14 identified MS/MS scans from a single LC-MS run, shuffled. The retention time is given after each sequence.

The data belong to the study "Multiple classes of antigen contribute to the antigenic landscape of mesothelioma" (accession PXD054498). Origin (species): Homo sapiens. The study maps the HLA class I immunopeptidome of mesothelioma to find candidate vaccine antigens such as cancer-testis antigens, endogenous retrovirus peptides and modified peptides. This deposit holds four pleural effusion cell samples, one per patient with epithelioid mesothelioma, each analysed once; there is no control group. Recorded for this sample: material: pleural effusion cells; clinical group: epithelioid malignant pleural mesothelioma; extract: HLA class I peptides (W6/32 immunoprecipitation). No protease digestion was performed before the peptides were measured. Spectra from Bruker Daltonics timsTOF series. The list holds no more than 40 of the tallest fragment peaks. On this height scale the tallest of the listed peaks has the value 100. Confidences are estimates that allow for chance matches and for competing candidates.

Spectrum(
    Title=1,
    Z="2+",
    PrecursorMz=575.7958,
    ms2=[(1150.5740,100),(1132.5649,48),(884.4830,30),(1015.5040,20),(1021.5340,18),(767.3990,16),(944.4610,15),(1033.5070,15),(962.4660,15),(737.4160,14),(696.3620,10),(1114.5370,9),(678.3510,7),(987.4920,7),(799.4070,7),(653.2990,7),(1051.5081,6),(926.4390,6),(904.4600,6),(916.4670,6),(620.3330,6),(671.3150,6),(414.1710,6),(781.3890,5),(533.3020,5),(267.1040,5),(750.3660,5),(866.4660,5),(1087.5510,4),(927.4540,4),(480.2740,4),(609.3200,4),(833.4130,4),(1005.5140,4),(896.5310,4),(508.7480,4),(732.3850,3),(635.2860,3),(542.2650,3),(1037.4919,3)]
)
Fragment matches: 480.2740: y4 | 609.3200: y5 | 737.4160: y6 | 884.4830: y7 | 1021.5340: y8 | 267.1040: b2 | 414.1710: b3 | 542.2650: b4 | 671.3150: b5 | 799.4070: b6 | 962.4660: b7 | 1033.5070: b8 | 866.4660: y7-H2O | 653.2990: b5-H2O | 781.3890: b6-H2O | 944.4610: b7-H2O | 1015.5040: b8-H2O | 508.7480: b8-NH3++ | 1005.5140: a8 | 1150.5740: parent | 533.3020: FKEK internal
Proposed sequence: EHFKEKYAV - firm
Elution time: 11.6 minutes

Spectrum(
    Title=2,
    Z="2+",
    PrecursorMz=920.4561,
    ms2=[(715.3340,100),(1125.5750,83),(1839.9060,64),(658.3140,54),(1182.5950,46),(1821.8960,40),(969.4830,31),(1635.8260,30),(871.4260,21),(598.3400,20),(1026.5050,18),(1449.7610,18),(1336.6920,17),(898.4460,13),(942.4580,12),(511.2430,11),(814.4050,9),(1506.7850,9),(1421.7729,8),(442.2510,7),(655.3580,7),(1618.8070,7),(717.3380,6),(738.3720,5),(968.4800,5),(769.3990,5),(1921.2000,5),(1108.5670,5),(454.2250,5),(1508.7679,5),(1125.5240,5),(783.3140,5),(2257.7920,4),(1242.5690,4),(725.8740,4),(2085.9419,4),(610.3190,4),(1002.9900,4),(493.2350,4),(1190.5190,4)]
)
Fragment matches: 658.3140: y6 | 715.3340: y7 | 814.4050: y8 | 871.4260: y9 | 942.4580: y10 | 1242.5690: y13 | 442.2510: b3 | 598.3400: b5 | 655.3580: b6 | 769.3990: b7 | 898.4460: b8 | 969.4830: b9 | 1026.5050: b10 | 1125.5750: b11 | 1182.5950: b12 | 1336.6920: b14 | 1449.7610: b15 | 1506.7850: b16 | 1635.8260: b17 | 1108.5670: b11-NH3 | 1618.8070: b17-NH3 | 1421.7729: a15 | 1839.9060: parent | 454.2250: PGLGE internal
Proposed sequence: RVWGVGNEAGVGPGLGEW - firm
Elution time: 47.0 minutes

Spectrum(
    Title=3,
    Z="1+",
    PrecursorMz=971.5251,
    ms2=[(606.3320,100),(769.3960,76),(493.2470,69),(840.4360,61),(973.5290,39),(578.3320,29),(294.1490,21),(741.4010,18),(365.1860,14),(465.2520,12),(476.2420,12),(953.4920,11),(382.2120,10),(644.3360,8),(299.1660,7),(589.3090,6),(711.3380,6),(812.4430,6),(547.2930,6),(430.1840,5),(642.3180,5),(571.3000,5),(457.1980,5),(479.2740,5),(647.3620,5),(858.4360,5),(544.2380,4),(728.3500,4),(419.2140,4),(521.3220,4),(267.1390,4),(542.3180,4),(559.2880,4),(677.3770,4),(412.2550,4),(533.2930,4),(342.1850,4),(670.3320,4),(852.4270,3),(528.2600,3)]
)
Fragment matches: 479.2740: y4 | 294.1490: b3 | 365.1860: b4 | 493.2470: b5 | 606.3320: b6 | 769.3960: b7 | 840.4360: b8 | 476.2420: b5-NH3 | 589.3090: b6-NH3 | 465.2520: a5 | 578.3320: a6 | 741.4010: a7 | 812.4430: a8 | 953.4920: parent-H2O | 299.1660: VAQ internal | 412.2550: VAQI internal
Proposed sequence: GHVAQIYAI - firm
Elution time: 26.7 minutes

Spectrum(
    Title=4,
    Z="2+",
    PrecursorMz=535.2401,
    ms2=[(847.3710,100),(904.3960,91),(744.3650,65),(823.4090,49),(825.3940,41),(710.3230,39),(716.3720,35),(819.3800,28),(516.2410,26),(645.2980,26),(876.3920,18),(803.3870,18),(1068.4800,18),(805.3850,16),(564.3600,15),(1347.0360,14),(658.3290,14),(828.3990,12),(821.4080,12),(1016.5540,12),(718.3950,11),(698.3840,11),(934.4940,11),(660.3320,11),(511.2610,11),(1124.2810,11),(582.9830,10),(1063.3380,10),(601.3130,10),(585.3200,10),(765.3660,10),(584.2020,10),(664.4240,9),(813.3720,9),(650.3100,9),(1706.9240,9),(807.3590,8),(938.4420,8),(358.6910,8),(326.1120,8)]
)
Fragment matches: 326.1120: y3 | 710.3230: y6 | 823.4090: y7 | 645.2980: b5 | 744.3650: b6 | 847.3710: b7 | 904.3960: b8 | 805.3850: y7-H2O | 716.3720: a6 | 819.3800: a7 | 876.3920: a8
Proposed sequence: DMIREVCGF - firm
Elution time: 44.5 minutes

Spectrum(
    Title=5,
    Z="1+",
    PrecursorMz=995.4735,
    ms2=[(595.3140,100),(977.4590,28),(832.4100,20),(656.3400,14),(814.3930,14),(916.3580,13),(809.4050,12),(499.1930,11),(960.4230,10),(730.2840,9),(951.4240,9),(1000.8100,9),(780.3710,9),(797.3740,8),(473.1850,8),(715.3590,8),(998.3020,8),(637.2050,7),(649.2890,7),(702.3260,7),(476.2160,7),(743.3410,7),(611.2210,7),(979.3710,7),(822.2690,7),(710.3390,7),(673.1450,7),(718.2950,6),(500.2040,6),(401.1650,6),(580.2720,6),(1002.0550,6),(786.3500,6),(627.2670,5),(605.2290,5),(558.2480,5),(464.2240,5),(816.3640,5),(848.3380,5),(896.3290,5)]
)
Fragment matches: 595.3140: y5 | 710.3390: y6 | 809.4050: y7 | 401.1650: b4 | 656.3400: b6 | 743.3410: b7 | 814.3930: b8 | 797.3740: b8-NH3 | 715.3590: a7 | 977.4590: parent-H2O
Proposed sequence: GEVDVRSAY - firm
Elution time: 13.4 minutes

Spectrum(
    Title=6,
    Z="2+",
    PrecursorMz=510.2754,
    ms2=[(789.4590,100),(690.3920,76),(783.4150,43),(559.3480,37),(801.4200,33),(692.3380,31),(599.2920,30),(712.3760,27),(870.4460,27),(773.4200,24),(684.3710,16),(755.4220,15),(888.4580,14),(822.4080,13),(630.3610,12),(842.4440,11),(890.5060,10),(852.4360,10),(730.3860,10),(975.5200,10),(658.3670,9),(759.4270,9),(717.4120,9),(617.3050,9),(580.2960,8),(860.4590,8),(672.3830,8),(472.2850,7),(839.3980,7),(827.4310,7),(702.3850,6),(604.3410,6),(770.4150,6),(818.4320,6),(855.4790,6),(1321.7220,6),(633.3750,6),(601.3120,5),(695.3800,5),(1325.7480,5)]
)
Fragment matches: 559.3480: y5 | 690.3920: y6 | 789.4590: y7 | 890.5060: y8 | 617.3050: b5 | 730.3860: b6 | 801.4200: b7 | 888.4580: b8 | 672.3830: y6-H2O | 599.2920: b5-H2O | 712.3760: b6-H2O | 783.4150: b7-H2O | 870.4460: b8-H2O | 702.3850: a6 | 773.4200: a7 | 860.4590: a8
Proposed sequence: ETVMRIASI - firm
Elution time: 31.5 minutes

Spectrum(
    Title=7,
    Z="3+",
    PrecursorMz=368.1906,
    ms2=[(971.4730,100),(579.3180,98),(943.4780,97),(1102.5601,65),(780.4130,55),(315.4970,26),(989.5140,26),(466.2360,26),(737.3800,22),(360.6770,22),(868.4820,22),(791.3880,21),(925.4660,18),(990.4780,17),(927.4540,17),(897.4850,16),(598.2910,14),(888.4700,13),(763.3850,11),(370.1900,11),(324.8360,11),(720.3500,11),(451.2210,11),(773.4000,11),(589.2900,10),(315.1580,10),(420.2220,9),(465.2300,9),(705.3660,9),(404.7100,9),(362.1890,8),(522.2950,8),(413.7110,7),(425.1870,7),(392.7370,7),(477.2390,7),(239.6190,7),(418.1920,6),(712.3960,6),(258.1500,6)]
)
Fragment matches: 522.2950: y4 | 579.3180: y5 | 258.1500: b2 | 737.3800: b6 | 404.7100: b7++ | 971.4730: b8 | 720.3500: b6-NH3 | 360.6770: b6-NH3++ | 791.3880: b7-NH3 | 477.2390: b8-H2O++ | 943.4780: a8 | 362.1890: parent-H2O+++ | 1102.5601: parent
Proposed sequence: TREHGRAYL - firm
Elution time: 8.9 minutes

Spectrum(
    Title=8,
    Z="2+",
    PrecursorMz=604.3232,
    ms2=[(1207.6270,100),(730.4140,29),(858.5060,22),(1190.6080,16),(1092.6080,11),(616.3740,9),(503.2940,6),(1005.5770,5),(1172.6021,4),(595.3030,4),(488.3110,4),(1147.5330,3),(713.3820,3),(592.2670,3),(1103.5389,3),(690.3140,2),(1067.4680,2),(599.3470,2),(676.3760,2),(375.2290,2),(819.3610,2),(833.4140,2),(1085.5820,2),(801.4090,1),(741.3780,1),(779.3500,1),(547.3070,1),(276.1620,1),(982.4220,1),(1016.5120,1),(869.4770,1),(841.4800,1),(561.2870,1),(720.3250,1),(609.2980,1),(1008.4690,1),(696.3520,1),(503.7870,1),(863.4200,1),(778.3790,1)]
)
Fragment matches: 276.1620: y2 | 375.2290: y3 | 488.3110: y4 | 616.3740: y5 | 730.4140: y6 | 858.5060: y7 | 1005.5770: y8 | 503.2940: y8++ | 1092.6080: y9 | 592.2670: b5 | 720.3250: b6 | 833.4140: b7 | 599.3470: y5-NH3 | 713.3820: y6-NH3 | 841.4800: y7-NH3 | 1016.5120: b9-NH3 | 1207.6270: parent | 503.7870: y8++ isotope
Proposed sequence: DSFKNQLVTR - firm
Elution time: 14.3 minutes

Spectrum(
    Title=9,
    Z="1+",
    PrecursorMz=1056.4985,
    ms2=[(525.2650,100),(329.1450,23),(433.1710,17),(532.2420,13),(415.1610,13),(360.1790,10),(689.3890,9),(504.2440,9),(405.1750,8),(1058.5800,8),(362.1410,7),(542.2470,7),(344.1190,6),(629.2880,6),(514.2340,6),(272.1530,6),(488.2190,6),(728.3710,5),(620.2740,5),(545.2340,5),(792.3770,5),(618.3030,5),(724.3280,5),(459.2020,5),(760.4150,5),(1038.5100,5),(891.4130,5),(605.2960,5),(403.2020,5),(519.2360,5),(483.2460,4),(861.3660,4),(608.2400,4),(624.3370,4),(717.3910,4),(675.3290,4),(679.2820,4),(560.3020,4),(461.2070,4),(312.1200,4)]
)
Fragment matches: 329.1450: y2 | 525.2650: y4 | 624.3370: y5 | 362.1410: b3 | 433.1710: b4 | 532.2420: b5 | 629.2880: b6 | 728.3710: b7 | 891.4130: b8 | 415.1610: b4-H2O | 514.2340: b5-H2O | 405.1750: a4 | 504.2440: a5 | 1038.5100: parent-H2O | 272.1530: TAV internal
Proposed sequence: METAVPVYF - firm
Elution time: 49.1 minutes

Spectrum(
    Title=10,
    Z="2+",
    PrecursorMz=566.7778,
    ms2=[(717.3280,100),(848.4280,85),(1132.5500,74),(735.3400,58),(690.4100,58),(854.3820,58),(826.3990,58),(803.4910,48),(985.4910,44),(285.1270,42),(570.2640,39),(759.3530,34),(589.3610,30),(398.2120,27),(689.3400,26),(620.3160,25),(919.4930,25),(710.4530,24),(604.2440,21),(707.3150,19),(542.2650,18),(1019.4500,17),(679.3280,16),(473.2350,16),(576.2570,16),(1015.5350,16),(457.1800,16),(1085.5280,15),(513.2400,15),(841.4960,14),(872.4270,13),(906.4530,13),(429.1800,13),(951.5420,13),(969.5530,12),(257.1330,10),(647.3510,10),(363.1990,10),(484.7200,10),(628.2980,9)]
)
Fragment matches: 473.2350: y4 | 620.3160: y5 | 735.3400: y6 | 848.4280: y7 | 985.4910: y8 | 285.1270: b2 | 398.2120: b3 | 513.2400: b4 | 257.1330: b4++ | 717.3280: b6 | 854.3820: b7 | 689.3400: a6 | 826.3990: a7 | 1132.5500: parent | 457.1800: DFGH internal
Proposed sequence: FHIDFGHFL - firm
Elution time: 53.3 minutes

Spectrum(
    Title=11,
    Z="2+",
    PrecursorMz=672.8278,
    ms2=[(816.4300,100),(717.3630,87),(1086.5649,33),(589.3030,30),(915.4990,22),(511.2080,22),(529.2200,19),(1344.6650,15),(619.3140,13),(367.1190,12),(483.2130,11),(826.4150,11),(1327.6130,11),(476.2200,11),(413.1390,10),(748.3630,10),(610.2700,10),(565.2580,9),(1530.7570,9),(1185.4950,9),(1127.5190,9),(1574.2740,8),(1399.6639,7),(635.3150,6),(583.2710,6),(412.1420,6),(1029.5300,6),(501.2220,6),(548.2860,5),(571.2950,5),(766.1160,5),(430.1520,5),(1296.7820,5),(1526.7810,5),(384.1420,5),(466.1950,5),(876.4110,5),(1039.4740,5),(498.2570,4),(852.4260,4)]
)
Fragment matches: 476.2200: y3 | 589.3030: y4 | 717.3630: y5 | 816.4300: y6 | 915.4990: y7 | 1029.5300: y8 | 1086.5649: y9 | 430.1520: b4 | 529.2200: b5 | 571.2950: y4-H2O | 412.1420: b4-H2O | 511.2080: b5-H2O | 610.2700: b6-H2O | 501.2220: a5
Proposed sequence: EEGNVVQLDRW - firm
Elution time: 32.8 minutes

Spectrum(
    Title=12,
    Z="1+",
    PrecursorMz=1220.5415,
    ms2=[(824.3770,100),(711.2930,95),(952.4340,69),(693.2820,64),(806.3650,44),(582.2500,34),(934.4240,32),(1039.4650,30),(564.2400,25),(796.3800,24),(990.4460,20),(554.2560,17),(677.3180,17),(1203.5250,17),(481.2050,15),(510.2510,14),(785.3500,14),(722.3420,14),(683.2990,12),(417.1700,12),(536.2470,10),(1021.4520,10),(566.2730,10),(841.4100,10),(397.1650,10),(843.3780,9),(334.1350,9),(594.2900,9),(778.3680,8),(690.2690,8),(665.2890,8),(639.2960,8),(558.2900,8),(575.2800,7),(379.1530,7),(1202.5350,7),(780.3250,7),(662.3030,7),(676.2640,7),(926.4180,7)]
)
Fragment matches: 397.1650: y3 | 510.2510: y4 | 639.2960: y5 | 843.3780: y7 | 990.4460: y8 | 582.2500: b5 | 711.2930: b6 | 824.3770: b7 | 952.4340: b8 | 1039.4650: b9 | 379.1530: y3-H2O | 564.2400: b5-H2O | 693.2820: b6-H2O | 806.3650: b7-H2O | 934.4240: b8-H2O | 1021.4520: b9-H2O | 554.2560: a5 | 683.2990: a6 | 796.3800: a7 | 1202.5350: parent-H2O | 334.1350: GFE internal | 481.2050: FGFE internal
Proposed sequence: ETFGFEIQSY - firm
Elution time: 46.7 minutes

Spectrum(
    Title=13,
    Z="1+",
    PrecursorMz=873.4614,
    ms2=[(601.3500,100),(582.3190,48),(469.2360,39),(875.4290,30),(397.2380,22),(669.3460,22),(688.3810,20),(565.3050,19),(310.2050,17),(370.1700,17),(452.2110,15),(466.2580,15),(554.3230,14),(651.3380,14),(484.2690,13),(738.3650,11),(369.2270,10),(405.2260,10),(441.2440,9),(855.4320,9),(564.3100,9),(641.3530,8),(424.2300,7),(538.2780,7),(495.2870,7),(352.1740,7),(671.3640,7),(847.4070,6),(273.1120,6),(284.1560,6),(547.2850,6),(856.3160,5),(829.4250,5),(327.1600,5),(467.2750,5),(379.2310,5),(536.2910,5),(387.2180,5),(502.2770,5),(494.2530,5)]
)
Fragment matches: 405.2260: y4 | 601.3500: y6 | 688.3810: y7 | 273.1120: b3 | 370.1700: b4 | 469.2360: b5 | 582.3190: b6 | 669.3460: b7 | 387.2180: y4-H2O | 452.2110: b5-NH3 | 564.3100: b6-H2O | 651.3380: b7-H2O | 738.3650: b8-H2O | 441.2440: a5 | 554.3230: a6 | 641.3530: a7 | 284.1560: SPV internal | 310.2050: PVI internal | 397.2380: SPVI internal | 484.2690: PVISS internal
Proposed sequence: NASPVISSV - firm
Elution time: 22.8 minutes

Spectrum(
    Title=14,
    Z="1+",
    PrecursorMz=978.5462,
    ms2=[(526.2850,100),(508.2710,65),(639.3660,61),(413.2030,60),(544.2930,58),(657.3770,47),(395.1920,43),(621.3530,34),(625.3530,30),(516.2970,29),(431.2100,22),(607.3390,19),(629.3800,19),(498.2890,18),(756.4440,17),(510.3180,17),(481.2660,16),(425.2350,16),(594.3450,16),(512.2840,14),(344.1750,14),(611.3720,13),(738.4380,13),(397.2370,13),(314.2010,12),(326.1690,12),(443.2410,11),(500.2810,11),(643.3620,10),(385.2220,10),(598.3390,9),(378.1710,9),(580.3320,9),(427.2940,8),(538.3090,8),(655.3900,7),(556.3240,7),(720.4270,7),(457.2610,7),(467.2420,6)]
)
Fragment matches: 344.1750: b3 | 431.2100: b4 | 544.2930: b5 | 657.3770: b6 | 756.4440: b7 | 413.2030: b4-H2O | 526.2850: b5-H2O | 639.3660: b6-H2O | 738.4380: b7-H2O | 516.2970: a5 | 629.3800: a6 | 314.2010: ISL internal | 427.2940: ISLL internal
Proposed sequence: ETISLLVGF - good; or ITESLVLGF - speculative
More than one sequence is compatible with the scan.
Elution time: 54.7 minutes